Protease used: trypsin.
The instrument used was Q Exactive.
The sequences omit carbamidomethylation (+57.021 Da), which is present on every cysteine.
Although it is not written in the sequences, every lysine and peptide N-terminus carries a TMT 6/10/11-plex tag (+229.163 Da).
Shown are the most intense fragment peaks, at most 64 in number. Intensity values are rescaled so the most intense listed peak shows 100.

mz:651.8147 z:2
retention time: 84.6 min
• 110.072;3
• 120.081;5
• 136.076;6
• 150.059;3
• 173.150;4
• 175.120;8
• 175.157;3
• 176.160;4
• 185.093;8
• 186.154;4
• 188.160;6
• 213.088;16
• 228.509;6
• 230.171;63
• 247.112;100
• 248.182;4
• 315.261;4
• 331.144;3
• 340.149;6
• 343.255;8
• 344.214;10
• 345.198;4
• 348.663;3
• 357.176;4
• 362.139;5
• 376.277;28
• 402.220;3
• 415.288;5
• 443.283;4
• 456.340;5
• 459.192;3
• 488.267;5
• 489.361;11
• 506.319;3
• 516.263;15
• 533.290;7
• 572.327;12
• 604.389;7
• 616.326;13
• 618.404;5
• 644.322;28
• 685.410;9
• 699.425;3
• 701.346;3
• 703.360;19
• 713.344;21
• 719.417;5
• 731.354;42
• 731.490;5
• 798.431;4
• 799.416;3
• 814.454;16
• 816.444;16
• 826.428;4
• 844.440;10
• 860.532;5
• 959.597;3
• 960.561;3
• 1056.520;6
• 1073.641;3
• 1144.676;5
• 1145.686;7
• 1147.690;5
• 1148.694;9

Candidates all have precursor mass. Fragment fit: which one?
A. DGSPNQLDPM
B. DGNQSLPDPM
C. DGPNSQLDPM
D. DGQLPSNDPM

(B)

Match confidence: 99%
Peak assignments:
m/z 150.059: y1 +M
m/z 247.112: y2 +P
m/z 362.139: y3 +D
m/z 459.192: y4 +P
m/z 345.198: b1 +D
m/z 402.220: b2 +G
m/z 516.263: b3 +N
m/z 644.322: b4 +Q
m/z 731.354: b5 +S
m/z 844.440: b6 +L
m/z 1056.520: b8 +PD
m/z 713.344: b5-H2O
m/z 826.428: b6-H2O
m/z 488.267: a3
m/z 616.326: a4
m/z 703.360: a5
m/z 816.444: a6
m/z 230.171: intact tag